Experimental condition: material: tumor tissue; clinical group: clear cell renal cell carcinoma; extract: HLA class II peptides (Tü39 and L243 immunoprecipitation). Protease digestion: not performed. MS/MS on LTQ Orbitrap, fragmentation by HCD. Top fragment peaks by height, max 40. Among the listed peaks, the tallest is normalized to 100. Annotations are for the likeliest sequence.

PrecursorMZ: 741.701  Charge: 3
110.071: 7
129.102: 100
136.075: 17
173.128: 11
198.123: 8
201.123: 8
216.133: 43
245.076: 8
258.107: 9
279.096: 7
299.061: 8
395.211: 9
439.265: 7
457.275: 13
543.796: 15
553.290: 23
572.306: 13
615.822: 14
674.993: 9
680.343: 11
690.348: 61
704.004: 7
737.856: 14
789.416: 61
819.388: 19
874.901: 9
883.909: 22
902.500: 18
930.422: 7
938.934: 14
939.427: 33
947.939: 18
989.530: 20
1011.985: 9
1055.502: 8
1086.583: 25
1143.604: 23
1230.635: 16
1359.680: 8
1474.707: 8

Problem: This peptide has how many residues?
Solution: Number of residues: 19.

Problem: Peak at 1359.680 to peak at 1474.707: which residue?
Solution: Measured gap 115.027 versus residue mass 115.027: a match to aspartate (D).

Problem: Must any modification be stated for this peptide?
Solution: None to report.

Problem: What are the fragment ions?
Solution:
553.29,y4
690.35,y5
789.42,y6
395.21,y6++
902.50,y7
989.53,y8
1086.58,y9
543.80,y9++
1143.60,y10
572.31,y10++
1230.64,y11
615.82,y11++
1359.68,y12
680.34,y12++
1474.71,y13
737.86,y13++
819.39,y14++
883.91,y15++
947.94,y16++
1011.99,y17++
674.99,y17+++
1055.50,y18++
704.00,y18+++
201.12,b2
457.28,b4
874.90,y15-H2O++
938.93,y16-H2O++
939.43,y16-NH3++
439.27,b4-H2O
173.13,a2
198.12,internal SK-H2O
216.13,internal SK
245.08,internal DE
258.11,internal QE
279.10,internal YD
110.07,imm. H
136.08,imm. Y

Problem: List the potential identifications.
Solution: ISKQEYDESGPSIVHRKCF
P(correct): 0.99